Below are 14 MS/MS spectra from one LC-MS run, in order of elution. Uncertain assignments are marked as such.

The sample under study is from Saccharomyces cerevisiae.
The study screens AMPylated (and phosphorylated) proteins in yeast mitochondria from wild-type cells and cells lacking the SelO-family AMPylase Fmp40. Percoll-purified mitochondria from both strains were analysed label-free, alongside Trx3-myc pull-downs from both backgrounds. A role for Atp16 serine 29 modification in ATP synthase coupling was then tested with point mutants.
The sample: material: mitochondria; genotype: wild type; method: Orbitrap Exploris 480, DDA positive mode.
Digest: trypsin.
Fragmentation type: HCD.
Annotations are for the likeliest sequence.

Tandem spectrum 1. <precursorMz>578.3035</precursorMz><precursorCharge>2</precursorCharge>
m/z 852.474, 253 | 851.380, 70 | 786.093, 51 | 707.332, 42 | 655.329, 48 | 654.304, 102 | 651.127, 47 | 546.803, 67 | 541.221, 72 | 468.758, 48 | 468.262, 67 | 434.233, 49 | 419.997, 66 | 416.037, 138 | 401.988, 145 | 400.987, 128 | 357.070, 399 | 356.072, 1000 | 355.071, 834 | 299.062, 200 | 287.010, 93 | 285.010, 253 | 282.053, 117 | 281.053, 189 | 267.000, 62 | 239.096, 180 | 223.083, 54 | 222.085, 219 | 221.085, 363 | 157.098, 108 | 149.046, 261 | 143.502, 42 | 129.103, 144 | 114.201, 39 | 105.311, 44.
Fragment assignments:
852.474 → y(8)
157.098 → b(2)
129.103 → a(2)
Best hit: GVM(ox)PTAHLSAR
Assignment confidence: 60%

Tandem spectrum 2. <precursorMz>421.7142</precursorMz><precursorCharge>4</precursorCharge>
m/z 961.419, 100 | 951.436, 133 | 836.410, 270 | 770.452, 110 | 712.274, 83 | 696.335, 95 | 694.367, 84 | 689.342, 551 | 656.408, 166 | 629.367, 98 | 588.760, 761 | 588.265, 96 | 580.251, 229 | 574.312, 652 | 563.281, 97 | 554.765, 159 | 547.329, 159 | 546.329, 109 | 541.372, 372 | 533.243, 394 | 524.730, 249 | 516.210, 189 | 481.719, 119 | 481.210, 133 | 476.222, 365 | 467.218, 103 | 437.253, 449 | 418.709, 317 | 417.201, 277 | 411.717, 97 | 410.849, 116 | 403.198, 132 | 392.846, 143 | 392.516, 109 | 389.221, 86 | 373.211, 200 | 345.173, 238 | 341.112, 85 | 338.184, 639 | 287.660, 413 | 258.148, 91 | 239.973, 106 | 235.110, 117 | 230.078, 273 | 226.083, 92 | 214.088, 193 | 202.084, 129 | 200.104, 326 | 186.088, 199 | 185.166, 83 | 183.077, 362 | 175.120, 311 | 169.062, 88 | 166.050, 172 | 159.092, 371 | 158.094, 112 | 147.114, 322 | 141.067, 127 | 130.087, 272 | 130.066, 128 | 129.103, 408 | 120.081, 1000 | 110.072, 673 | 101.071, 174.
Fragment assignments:
147.114 → y(1)
373.211 → y(3)
467.218 → y(11)^3
563.281 → b(9)^2
129.103 → y(1)-H2O
130.087 → y(1)-NH3
258.148 → y(2)-H2O
130.066 → y(2)-NH3^2
696.335 → b(6)-NH3
554.765 → b(9)-NH3^2
417.201 → precursor-H2O^4
101.071 → imm Q
110.072 → imm H
120.081 → imm F
159.092 → imm W
Best hit: KRPSDEHFQWPEK
Assignment confidence: 90%
Monoisotopic mass: 1682.8165 Da
Error: +6.6 ppm
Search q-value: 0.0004
Source protein: Protein FMP25, mitochondrial (FMP25, Q08023)
Probably mixed in: AQNDFDHVYR (3+), giving y(1) 175.120, b(2) 200.104, y(2) 338.184, y(3) 437.253, y(4) 574.312, y(5) 689.342, y(6) 836.410, y(7) 951.436

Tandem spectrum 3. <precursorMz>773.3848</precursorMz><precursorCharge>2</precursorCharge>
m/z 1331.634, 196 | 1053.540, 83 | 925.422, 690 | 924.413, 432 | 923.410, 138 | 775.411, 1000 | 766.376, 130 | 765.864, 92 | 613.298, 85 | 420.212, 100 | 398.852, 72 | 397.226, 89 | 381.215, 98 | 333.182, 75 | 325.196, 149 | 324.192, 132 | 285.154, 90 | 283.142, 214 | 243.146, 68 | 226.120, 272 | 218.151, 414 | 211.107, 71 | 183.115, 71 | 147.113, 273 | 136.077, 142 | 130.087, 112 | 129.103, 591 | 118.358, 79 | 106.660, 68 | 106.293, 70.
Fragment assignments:
147.113 → y(1)
218.151 → y(2)
333.182 → y(3)
420.212 → y(4)
923.410 → y(8)
211.107 → b(2)
324.192 → b(3)
381.215 → b(4)
129.103 → y(1)-H2O
130.087 → y(1)-NH3
183.115 → a(2)
136.077 → imm Y
Best hit: (pyro)-QVLGNKPENYSDAK
Assignment confidence: 99%
Monoisotopic mass: 1544.7471 Da
Error: +5.1 ppm
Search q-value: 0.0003
Source protein: D-lactate dehydrogenase [cytochrome] 1, mitochondrial (DLD1, P32891)

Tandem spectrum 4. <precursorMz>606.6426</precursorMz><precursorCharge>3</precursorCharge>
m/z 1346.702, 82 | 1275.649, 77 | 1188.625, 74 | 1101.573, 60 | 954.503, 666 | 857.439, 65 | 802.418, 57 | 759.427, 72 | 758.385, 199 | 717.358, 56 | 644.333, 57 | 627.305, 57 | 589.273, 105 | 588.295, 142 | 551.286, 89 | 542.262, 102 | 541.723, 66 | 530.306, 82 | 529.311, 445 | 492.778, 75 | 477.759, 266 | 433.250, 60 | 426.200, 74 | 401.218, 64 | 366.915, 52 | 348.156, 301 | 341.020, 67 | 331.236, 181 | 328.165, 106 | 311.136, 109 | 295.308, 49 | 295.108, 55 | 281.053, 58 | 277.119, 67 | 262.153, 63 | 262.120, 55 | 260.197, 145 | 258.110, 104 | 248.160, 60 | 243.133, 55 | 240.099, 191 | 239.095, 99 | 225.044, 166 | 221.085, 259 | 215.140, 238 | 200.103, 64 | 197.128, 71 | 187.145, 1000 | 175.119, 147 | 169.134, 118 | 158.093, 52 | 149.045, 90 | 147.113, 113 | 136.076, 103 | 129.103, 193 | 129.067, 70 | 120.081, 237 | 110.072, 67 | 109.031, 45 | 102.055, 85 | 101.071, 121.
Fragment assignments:
147.113 → y(1)
529.311 → y(4)
644.333 → y(5)
758.385 → y(6)
857.439 → y(7)
954.503 → y(8)
477.759 → y(8)^2
1101.573 → y(9)
551.286 → y(9)^2
1275.649 → y(11)
215.140 → b(2)
129.103 → y(1)-H2O
627.305 → y(5)-NH3
197.128 → b(2)-H2O
187.145 → a(2)
200.103 → QA internal
240.099 → EQ-H2O internal
243.133 → IE internal
258.110 → EQ internal
426.200 → PVND internal
101.071 → imm Q
102.055 → imm E
120.081 → imm F
Best hit: TIEQASSFPVNDPERK
Assignment confidence: 99%
Monoisotopic mass: 1816.8955 Da
Error: +5.7 ppm
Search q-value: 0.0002
Source protein: External NADH-ubiquinone oxidoreductase 2, mitochondrial (NDE2, Q07500)

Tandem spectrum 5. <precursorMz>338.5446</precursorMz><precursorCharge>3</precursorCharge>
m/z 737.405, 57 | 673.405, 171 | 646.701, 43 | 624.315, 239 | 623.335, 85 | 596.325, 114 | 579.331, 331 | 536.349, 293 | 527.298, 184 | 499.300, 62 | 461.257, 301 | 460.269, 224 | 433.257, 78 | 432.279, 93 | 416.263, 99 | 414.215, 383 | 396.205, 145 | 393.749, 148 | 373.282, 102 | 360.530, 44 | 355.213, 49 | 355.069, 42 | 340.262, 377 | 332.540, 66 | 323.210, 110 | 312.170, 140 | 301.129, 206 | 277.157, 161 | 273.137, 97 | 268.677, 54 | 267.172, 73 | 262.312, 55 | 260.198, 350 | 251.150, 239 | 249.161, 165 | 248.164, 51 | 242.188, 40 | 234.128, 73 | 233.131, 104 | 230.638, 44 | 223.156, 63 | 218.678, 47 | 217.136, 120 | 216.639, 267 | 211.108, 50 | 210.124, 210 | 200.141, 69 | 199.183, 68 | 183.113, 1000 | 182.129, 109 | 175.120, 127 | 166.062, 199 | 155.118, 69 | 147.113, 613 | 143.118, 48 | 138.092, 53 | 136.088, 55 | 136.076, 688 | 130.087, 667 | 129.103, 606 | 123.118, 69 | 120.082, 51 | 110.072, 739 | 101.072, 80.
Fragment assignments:
147.113 → y(1)
260.198 → y(2)
373.282 → y(3)
536.349 → y(4)
268.677 → y(4)^2
673.405 → y(5)
393.749 → y(6)^2
129.103 → y(1)-H2O
130.087 → y(1)-NH3
242.188 → y(2)-H2O
210.124 → b(2)-H2O
211.108 → b(2)-NH3
323.210 → b(3)-H2O
460.269 → b(4)-H2O
230.638 → b(4)-H2O^2
623.335 → b(5)-H2O
624.315 → b(5)-NH3
312.170 → b(5)-H2O^2
737.405 → b(6)-NH3
101.072 → a(1)
200.141 → a(2)
332.540 → precursor-H2O^3
223.156 → IH-CO internal
249.161 → YI-CO internal
251.150 → IH internal
273.137 → HY-CO internal
277.157 → YI internal
301.129 → HY internal
414.215 → IHY internal
527.298 → IHYI internal
110.072 → imm H
136.076 → imm Y
Best hit: QVIHYIIK
Assignment confidence: 99%
Monoisotopic mass: 1012.6070 Da
Error: +4.9 ppm
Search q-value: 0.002
Source protein: Mitochondrial pyruvate carrier 3 (MPC3, P53311)

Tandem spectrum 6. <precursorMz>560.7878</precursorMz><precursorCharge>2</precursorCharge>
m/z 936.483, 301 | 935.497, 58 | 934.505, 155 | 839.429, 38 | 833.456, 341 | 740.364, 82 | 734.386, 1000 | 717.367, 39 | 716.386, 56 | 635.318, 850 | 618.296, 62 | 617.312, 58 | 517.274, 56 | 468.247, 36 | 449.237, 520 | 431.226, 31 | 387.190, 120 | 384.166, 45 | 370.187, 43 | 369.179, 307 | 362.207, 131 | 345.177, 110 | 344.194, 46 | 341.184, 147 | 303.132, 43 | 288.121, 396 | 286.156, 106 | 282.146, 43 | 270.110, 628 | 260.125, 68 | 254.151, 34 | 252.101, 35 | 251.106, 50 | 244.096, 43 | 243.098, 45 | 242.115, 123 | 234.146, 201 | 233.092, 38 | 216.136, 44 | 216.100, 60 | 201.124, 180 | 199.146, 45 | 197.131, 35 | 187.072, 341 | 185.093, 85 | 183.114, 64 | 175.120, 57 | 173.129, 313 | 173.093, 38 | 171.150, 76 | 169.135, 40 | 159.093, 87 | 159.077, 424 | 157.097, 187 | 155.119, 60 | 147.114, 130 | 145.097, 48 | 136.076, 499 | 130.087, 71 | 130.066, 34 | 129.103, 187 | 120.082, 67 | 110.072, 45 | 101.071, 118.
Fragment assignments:
147.114 → y(1)
234.146 → y(2)
362.207 → y(3)
449.237 → y(4)
635.318 → y(5)
734.386 → y(6)
833.456 → y(7)
934.505 → y(8)
187.072 → b(2)
288.121 → b(3)
387.190 → b(4)
129.103 → y(1)-H2O
130.087 → y(1)-NH3
216.136 → y(2)-H2O
344.194 → y(3)-H2O
345.177 → y(3)-NH3
431.226 → y(4)-H2O
617.312 → y(5)-H2O
618.296 → y(5)-NH3
717.367 → y(6)-NH3
270.110 → b(3)-H2O
369.179 → b(4)-H2O
468.247 → b(5)-H2O
159.077 → a(2)
260.125 → a(3)
145.097 → AT-CO internal
171.150 → VV-CO internal
173.093 → AT internal
173.129 → TV-CO internal
183.114 → TV-H2O internal
199.146 → VV internal
201.124 → TV internal
216.100 → SQ internal
286.156 → VW internal
303.132 → SQS internal
101.071 → imm Q
159.093 → imm W
Best hit: DATVVWSQSK
Assignment confidence: 99%
Monoisotopic mass: 1119.5560 Da
Error: +4.5 ppm
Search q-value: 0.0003
Source protein: RNA-binding protein RMD9, mitochondrial (RMD9, P53140)

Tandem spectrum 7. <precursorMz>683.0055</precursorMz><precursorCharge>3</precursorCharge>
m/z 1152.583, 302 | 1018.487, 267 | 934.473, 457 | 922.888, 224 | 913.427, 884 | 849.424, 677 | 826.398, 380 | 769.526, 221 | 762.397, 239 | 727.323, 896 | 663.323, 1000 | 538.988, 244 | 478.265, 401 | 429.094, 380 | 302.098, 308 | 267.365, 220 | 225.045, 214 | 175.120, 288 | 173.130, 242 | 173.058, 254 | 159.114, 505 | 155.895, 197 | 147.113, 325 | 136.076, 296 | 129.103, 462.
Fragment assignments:
175.120 → y(1)
727.323 → y(7)
826.398 → y(8)
913.427 → y(9)
934.473 → b(8)
663.323 → y(7)-CH4SO
762.397 → y(8)-CH4SO
849.424 → y(9)-CH4SO
1018.487 → b(9)-NH3
136.076 → imm Y
Best hit: KLQESYGQTVSVGGM(ox)GFSR
Assignment confidence: 90%
Monoisotopic mass: 2045.9840 Da
Error: +5.2 ppm
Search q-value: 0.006
Source protein: Protoporphyrinogen oxidase (HEM14, P40012)

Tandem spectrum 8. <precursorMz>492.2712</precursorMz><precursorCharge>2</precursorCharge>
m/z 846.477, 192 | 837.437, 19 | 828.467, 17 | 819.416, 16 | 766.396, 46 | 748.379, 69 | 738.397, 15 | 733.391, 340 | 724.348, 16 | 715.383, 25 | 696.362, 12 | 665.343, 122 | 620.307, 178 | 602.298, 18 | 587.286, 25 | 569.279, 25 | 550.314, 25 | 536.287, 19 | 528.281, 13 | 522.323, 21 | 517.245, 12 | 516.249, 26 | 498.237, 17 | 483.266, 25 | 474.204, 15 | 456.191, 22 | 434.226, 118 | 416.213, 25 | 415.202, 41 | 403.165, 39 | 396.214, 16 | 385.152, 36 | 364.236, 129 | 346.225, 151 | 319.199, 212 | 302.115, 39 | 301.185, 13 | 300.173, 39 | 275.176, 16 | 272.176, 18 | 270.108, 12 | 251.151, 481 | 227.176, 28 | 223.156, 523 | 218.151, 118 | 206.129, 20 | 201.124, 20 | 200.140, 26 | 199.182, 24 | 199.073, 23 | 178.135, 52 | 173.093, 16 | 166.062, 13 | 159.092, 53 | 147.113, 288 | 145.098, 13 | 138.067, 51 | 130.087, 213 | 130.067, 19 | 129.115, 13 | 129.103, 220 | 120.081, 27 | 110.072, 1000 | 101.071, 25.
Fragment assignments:
147.113 → y(1)
218.151 → y(2)
319.199 → y(3)
434.226 → y(4)
620.307 → y(5)
733.391 → y(6)
846.477 → y(7)
251.151 → b(2)
364.236 → b(3)
550.314 → b(4)
665.343 → b(5)
766.396 → b(6)
837.437 → b(7)
129.103 → y(1)-H2O
130.087 → y(1)-NH3
200.140 → y(2)-H2O
201.124 → y(2)-NH3
301.185 → y(3)-H2O
416.213 → y(4)-H2O
602.298 → y(5)-H2O
715.383 → y(6)-H2O
828.467 → y(7)-H2O
346.225 → b(3)-H2O
748.379 → b(6)-H2O
819.416 → b(7)-H2O
223.156 → a(2)
522.323 → a(4)
738.397 → a(6)
483.266 → precursor-H2O^2
145.098 → TA-CO internal
173.093 → TA internal
199.182 → LI-CO internal
227.176 → LI internal
272.176 → IW-CO internal
300.173 → IW internal
302.115 → WD internal
385.152 → WDT-H2O internal
403.165 → WDT internal
415.202 → IWD internal
474.204 → WDTA internal
516.249 → IWDT internal
528.281 → LIWD internal
110.072 → imm H
159.092 → imm W
Best hit: HLIWDTAK
Assignment confidence: 99%
Monoisotopic mass: 982.5236 Da
Error: +4.3 ppm
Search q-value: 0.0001
Source protein: Succinate dehydrogenase [ubiquinone] cytochrome b subunit, mitochondrial (SDH3, P33421)

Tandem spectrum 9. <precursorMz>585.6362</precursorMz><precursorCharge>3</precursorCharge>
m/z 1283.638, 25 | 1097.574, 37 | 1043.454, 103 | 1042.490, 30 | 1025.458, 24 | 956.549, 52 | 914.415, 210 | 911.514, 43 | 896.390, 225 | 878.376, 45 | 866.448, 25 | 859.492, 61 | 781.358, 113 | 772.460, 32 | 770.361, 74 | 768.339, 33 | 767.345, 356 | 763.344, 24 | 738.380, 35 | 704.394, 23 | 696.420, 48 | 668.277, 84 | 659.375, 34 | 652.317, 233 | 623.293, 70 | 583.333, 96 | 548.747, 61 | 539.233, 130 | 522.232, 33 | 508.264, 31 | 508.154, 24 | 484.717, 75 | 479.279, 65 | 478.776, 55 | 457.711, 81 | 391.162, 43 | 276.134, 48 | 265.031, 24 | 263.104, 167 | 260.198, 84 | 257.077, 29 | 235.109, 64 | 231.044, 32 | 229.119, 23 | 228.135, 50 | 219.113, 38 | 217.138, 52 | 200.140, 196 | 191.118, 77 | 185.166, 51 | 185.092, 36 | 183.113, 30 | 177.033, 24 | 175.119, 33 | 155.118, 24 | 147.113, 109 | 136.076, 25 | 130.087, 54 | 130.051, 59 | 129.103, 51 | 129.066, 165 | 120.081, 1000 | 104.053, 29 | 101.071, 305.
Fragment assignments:
175.119 → y(1)
583.333 → y(5)
696.420 → y(6)
911.514 → y(8)
1097.574 → y(10)
1283.638 → y(12)
228.135 → b(2)
200.140 → a(2)
104.053 → imm M
Best hit: NIMLDAGENTLGTIHR
Assignment confidence: 90%
Monoisotopic mass: 1753.8781 Da
Error: +4.9 ppm
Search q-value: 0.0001
Source protein: Ribonuclease Z (TRZ1, P36159)
Probably mixed in: VLPSIGNEVLK (2+), giving y(1) 147.113, y(2) 260.198, y(6) 659.375, y(7) 772.460, y(8) 859.492, y(9) 956.549

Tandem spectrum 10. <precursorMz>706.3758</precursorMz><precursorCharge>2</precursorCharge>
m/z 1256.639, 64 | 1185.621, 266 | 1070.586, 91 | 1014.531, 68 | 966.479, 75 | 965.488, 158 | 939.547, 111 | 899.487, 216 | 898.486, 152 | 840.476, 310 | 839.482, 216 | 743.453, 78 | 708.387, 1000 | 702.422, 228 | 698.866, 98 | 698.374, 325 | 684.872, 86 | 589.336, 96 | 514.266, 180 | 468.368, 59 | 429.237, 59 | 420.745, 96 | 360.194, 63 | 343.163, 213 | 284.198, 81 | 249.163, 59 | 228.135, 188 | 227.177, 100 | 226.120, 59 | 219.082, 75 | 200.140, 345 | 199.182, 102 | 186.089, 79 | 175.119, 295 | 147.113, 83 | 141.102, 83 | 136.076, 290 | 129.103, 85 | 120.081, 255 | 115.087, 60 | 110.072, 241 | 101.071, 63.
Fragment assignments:
175.119 → y(1)
589.336 → y(5)
702.422 → y(6)
839.482 → y(7)
228.135 → b(2)
343.163 → b(3)
200.140 → a(2)
429.237 → LESV internal
110.072 → imm H
Best hit: NIDMVHLESVVR
Assignment confidence: 99%
Monoisotopic mass: 1410.7289 Da
Error: +5.7 ppm
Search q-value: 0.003
Source protein: Protein CBP3, mitochondrial (CBP3, P21560)

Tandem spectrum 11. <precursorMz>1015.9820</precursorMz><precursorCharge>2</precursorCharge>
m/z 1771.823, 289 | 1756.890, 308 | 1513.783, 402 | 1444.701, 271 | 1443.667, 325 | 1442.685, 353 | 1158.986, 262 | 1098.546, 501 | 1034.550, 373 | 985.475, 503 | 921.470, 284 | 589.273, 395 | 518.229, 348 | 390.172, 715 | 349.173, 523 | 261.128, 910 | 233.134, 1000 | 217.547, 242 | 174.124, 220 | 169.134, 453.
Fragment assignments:
349.173 → y(3)
985.475 → y(8)
1098.546 → y(9)
1442.685 → y(12)
261.128 → b(2)
390.172 → b(3)
518.229 → b(4)
589.273 → b(5)
921.470 → y(8)-CH4SO
1034.550 → y(9)-CH4SO
233.134 → a(2)
Best hit: M(ox)IEQASEQITQM(ox)FLSDK
Assignment confidence: 90%
Monoisotopic mass: 2029.9336 Da
Error: +7.8 ppm
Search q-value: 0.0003
Source protein: Mitochondrial escape protein 2 (YME2, P32843)

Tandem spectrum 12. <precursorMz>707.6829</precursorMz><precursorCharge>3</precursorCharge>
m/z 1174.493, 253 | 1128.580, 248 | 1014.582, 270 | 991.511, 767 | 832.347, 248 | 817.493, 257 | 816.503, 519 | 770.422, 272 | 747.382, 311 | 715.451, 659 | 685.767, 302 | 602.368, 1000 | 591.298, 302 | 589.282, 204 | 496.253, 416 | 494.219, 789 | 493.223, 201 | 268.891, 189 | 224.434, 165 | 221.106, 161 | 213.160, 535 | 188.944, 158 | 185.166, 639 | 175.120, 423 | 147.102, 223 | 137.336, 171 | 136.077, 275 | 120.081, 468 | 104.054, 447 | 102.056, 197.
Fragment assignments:
175.120 → y(1)
602.368 → y(5)
715.451 → y(6)
816.503 → y(7)
832.347 → b(7)
1174.493 → b(10)
102.056 → imm E
104.054 → imm M
Best hit: VPM(ox)TEEELDNMTLSLINR
Assignment confidence: 85%
Monoisotopic mass: 2120.0130 Da
Error: +6.6 ppm
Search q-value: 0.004
Source protein: Iron-sulfur cluster biogenesis chaperone, mitochondrial (SSQ1, Q05931)

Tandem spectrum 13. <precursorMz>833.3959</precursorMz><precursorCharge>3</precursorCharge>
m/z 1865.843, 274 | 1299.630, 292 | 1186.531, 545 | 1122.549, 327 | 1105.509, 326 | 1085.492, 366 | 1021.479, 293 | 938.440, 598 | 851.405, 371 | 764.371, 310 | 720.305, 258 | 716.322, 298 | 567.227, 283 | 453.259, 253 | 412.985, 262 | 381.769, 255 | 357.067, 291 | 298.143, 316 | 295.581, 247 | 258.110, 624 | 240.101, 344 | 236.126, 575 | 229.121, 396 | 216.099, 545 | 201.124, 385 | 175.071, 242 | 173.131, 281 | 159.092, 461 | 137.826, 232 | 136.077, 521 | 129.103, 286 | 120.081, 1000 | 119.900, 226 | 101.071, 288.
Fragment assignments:
764.371 → y(7)
851.405 → y(8)
938.440 → y(9)
1085.492 → y(10)
1186.531 → y(11)
1299.630 → y(12)
216.099 → b(2)
129.103 → y(1)-H2O
1021.479 → y(10)-CH4SO
101.071 → imm Q
Best hit: SQNDVDALVEQLTM(ox)SSSDSQSIK
Assignment confidence: 90%
Monoisotopic mass: 2497.1490 Da
Error: +6.8 ppm
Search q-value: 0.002
Source protein: Mitochondrial chaperone TCM62 (TCM62, P38228)

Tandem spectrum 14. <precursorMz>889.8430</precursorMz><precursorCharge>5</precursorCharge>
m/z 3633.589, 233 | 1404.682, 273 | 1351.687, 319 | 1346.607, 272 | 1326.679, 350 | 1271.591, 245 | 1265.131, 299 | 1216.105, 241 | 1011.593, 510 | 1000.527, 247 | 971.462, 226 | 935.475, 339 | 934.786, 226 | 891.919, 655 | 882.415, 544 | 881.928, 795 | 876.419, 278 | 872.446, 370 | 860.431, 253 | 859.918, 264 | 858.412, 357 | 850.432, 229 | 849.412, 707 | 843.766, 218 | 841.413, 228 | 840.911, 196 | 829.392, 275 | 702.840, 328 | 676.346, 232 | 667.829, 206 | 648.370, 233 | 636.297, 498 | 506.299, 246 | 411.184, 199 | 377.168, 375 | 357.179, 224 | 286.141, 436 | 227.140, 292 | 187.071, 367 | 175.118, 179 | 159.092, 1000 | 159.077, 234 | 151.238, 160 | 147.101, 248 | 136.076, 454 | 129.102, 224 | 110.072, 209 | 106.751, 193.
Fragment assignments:
175.118 → y(1)
1011.593 → y(9)
506.299 → y(9)^2
1326.679 → y(12)
872.446 → y(24)^3
187.071 → b(2)
286.141 → b(3)
357.179 → b(4)
971.462 → b(9)
159.077 → a(2)
110.072 → imm H
136.076 → imm Y
159.092 → imm W
Best hit: DAVALEDKEYPNWLWSVLDSDHVVEHAAEDPEGQALLKR
Assignment confidence: 60%